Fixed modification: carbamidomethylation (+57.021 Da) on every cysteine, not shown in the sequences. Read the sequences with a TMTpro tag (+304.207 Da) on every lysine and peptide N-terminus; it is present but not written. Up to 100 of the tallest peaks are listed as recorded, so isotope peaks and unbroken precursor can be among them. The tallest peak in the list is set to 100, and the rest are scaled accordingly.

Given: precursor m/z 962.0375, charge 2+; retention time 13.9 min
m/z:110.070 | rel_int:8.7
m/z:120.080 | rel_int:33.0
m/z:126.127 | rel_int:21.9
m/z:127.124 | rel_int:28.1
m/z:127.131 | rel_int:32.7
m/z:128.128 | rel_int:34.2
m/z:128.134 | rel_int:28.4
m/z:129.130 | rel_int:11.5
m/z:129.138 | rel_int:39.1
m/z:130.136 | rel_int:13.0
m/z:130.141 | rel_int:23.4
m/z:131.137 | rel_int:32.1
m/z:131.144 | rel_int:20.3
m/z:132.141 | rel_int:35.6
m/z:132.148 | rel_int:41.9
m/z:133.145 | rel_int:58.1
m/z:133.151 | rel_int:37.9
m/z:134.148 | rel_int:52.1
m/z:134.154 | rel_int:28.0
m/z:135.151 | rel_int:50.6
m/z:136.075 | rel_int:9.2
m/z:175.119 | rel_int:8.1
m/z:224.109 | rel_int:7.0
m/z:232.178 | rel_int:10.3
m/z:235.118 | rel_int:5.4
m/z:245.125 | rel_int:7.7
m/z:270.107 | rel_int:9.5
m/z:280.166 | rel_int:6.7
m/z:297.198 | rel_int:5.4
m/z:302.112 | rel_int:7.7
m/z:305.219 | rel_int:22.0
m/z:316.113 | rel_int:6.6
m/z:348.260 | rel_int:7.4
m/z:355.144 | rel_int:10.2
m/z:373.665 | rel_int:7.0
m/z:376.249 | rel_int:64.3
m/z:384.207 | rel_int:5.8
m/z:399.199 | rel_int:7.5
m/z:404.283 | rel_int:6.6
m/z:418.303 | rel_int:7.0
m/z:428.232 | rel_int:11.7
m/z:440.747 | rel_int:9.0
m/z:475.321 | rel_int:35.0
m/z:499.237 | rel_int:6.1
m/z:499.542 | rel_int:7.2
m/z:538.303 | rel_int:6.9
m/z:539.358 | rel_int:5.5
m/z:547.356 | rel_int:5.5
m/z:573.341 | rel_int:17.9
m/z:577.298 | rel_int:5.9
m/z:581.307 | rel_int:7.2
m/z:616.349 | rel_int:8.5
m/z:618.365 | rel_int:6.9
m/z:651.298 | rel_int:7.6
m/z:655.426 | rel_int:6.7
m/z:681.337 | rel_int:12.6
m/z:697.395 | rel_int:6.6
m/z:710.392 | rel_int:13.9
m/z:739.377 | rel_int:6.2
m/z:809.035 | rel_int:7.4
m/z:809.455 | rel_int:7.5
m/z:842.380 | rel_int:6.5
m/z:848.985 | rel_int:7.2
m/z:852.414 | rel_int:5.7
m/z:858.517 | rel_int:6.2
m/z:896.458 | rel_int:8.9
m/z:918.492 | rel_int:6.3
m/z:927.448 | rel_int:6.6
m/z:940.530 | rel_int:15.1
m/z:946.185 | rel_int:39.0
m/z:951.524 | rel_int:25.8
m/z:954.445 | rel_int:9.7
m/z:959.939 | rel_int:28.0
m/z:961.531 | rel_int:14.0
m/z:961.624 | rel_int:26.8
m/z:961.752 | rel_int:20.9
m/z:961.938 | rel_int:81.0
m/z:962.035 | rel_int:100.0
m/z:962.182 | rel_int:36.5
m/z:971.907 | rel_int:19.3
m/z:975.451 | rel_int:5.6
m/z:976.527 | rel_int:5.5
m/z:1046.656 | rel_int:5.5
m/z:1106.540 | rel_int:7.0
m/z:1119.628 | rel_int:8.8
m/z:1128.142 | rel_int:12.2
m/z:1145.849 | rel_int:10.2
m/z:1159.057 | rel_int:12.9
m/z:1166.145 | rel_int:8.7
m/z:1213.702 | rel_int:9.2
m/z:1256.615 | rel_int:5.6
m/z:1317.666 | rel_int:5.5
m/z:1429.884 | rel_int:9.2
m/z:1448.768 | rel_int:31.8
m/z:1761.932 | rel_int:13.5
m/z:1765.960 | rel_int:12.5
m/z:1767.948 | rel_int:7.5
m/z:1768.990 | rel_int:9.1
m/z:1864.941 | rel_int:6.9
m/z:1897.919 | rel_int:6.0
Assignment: AVPVWDVLASGYVSR
Confidence in the match: very high
Modifications: only the fixed ones
Molecular formula: C83[13C]7H140N20[15N]2O24
Theoretical neutral mass: 1922.0586 Da
Mass error: +0.9 ppm
Bonds covered: 6 of 14
Protein match: Epiplakin (EPPK1, P58107)
Neutral mass: 1922.060 Da
Order taken from the database: P3-D6, V7-L8, A9-S10, G11-S14
Interpreted peaks:
  175.119 y1
  581.307 y5
  739.377 y7
  951.524 y9
  1448.768 y13
  376.249 b1
  475.321 b2
  245.125 y2-NH3
  651.298 y6-NH3
  348.260 a1
  962.035 prec^2
  710.392 int(PVWDVL)
  136.075 Y immonium
  126.127 tag reporter
  127.124 tag reporter
  127.131 tag reporter
  128.128 tag reporter
  128.134 tag reporter
  129.130 tag reporter
  129.138 tag reporter
  130.136 tag reporter
  130.141 tag reporter
  131.137 tag reporter
  131.144 tag reporter
  132.141 tag reporter
  132.148 tag reporter
  133.145 tag reporter
  133.151 tag reporter
  134.148 tag reporter
  134.154 tag reporter
  135.151 tag reporter

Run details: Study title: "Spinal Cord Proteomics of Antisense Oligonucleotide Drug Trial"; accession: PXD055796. Organism(s): Homo sapiens. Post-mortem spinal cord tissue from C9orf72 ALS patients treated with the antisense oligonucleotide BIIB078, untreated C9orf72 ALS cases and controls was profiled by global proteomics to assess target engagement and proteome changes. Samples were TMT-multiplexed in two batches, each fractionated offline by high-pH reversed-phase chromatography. Experimental condition: run type: fraction series; material: spinal cord tissue; extract: high-pH reversed-phase peptide fraction; fraction: 25. Proteins were cut into peptides with trypsin. These are HCD spectra acquired on Orbitrap Astral.